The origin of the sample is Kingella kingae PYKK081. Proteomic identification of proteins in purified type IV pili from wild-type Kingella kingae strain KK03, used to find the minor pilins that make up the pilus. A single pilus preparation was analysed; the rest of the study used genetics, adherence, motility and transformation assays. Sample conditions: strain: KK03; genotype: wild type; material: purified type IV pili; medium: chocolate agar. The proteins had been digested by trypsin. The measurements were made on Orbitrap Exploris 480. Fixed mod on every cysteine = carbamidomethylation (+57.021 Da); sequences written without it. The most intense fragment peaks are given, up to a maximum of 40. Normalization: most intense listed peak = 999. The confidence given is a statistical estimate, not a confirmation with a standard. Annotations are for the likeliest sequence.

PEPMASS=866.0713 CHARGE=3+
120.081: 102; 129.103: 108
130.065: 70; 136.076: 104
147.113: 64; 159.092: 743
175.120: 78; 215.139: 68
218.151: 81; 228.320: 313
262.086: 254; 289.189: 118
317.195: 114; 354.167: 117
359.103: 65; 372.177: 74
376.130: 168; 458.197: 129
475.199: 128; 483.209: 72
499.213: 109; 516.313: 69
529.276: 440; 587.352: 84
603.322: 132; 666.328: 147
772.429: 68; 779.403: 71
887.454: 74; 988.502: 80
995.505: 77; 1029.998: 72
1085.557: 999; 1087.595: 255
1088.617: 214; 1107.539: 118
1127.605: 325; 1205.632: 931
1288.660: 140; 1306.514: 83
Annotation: 175.120 [y1], 317.195 [y3], 529.276 [y5], 666.328 [y6], 995.505 [y9], 1205.632 [y11], 603.322 [y11++], 262.086 [b2], 376.130 [b3], 475.199 [b4], 359.103 [b3-NH3], 120.081 [F immonium], 136.076 [Y immonium]
Sequence: M(ox)NNVTIYNFMM(ox)PLESLHPDAAR, low, 50% or M(ox)NNVTIYNFM(ox)MPLESLHPDAAR, low, 40%
Localization is not certain.
Measured neutral mass: 2595.192 Da